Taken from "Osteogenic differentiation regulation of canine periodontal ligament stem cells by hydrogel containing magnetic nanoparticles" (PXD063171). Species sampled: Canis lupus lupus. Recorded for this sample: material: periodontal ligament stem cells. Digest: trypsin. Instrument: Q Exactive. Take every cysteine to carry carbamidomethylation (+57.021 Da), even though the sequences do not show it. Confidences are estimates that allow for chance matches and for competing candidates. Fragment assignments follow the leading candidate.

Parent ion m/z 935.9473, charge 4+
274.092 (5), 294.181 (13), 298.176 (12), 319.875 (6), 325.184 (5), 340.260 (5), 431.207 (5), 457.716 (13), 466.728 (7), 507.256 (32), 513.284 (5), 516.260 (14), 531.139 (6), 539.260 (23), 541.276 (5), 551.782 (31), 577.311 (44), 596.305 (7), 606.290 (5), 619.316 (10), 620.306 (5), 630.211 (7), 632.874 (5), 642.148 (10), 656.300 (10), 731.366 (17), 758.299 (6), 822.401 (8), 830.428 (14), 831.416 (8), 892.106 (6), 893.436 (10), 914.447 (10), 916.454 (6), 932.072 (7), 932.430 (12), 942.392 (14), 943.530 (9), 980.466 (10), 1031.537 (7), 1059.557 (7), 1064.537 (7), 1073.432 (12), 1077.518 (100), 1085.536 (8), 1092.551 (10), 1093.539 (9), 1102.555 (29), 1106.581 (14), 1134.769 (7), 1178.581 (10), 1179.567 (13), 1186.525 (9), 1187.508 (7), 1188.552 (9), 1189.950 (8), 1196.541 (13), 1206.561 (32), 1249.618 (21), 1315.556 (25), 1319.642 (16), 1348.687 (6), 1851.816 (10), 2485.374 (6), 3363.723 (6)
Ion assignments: 294.181 -> y(2); 577.311 -> y(4); 822.401 -> y(6); 893.436 -> y(7); 980.466 -> y(8); 1077.518 -> y(9); 539.260 -> y(9) 2+; 619.316 -> b(5); 932.430 -> b(8); 466.728 -> b(8) 2+; 516.260 -> b(9) 2+; 1102.555 -> b(10); 551.782 -> b(10) 2+; 1249.618 -> b(11); 1348.687 -> b(12); 731.366 -> b(13) 2+; 831.416 -> b(15) 2+; 325.184 -> b(3)-NH3; 914.447 -> b(8)-H2O; 457.716 -> b(8)-H2O 2+; 507.256 -> b(9)-H2O 2+; 1085.536 -> b(10)-NH3; 431.207 -> int(PWF)
Call: [+43.0058]-KIGYNPDTVAFVP[+15.9949]ISGWNGDNMLDPSANMPWFK, 25%; alternatively [+43.0058]-KIGYNPDTVAFVPISGWNGDNM[+15.9949]LDPSANMPWFK, 10%
Neutral mass: 3739.760 Da